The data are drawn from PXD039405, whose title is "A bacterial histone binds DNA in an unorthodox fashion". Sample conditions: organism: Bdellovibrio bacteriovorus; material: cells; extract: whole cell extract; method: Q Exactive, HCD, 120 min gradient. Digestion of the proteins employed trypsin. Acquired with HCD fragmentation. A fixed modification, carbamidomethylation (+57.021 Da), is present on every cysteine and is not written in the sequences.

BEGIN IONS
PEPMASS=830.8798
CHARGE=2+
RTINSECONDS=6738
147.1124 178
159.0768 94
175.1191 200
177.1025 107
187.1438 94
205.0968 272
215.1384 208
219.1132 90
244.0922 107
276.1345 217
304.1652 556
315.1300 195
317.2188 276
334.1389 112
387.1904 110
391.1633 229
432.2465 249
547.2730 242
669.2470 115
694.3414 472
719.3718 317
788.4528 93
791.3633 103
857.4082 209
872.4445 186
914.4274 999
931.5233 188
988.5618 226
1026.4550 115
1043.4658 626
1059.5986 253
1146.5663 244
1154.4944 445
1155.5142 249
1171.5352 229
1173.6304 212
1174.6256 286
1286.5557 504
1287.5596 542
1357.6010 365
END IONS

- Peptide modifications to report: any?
  The answer is no.

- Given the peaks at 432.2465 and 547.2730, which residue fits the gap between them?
  The residue mass of aspartate (D) is 115.0269, which matches the gap of 115.0265.

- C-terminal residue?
  K (lysine).

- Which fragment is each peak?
  - 147.11: y1
- 317.22: y3
- 432.25: y4
- 547.27: y5
- 694.34: y6
- 857.41: y7
- 914.43: y8
- 1043.47: y9
- 1171.54: y10
- 1286.56: y11
- 1357.60: y12
- 304.17: b3
- 1026.46: y9-NH3
- 1154.49: y10-NH3
- 177.10: internal GF-CO
- 205.10: internal GF
- 219.11: internal FA
- 244.09: internal DQ
- 276.13: internal GFA
- 315.13: internal ADQ
- 334.14: internal FAD
- 391.16: internal GFAD
- 1287.56: y11 M+1

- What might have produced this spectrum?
  * VGFADQEGYFDDAVK (confidence 0.99)

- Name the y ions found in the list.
  y1, y3, y4, y5, y6, y7, y8, y9, y10, y11 and y12.

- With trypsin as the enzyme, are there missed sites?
  No, none.

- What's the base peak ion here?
  The ion at m/z 914.4274 is y8, corresponding to the last 8 residues (GYFDDAVK), charge 1+.